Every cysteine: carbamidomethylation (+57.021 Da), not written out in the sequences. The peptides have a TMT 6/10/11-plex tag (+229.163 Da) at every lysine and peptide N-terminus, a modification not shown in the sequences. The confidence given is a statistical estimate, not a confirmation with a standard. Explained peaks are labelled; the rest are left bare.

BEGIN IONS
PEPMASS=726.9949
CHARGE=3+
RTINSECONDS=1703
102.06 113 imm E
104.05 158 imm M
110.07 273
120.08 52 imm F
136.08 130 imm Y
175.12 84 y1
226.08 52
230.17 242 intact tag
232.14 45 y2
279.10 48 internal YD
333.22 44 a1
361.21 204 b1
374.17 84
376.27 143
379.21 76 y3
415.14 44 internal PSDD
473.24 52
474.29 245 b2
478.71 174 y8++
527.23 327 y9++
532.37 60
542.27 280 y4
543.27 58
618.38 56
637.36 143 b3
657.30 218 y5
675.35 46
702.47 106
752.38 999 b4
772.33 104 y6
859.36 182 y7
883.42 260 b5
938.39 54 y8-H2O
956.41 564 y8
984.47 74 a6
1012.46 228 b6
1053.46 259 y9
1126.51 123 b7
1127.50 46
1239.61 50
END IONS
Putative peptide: MLYDMENPPSDDYFGR (0.99)
Modified residues: only the fixed ones | Chemical formula: C93[13C]4H140N21[15N]O31S2 | Cleavages seen: 15 of 15 | From protein: Lipoma-preferred partner homolog (LPP, Q5F464) | Position in protein: 392-407 | Species: Gallus gallus | Precursor neutral mass: 2177.963 Da | Order not shown by the fragments: none

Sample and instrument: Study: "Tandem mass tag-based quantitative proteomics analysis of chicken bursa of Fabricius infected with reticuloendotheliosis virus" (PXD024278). Taxonomy: Gallus gallus. The sample: strain: specific-pathogen-free chicken; material: bursa of Fabricius; fraction: 5. The protein sample was treated with trypsin for digestion. The spectra come from Q Exactive Plus, and fragmentation was by HCD.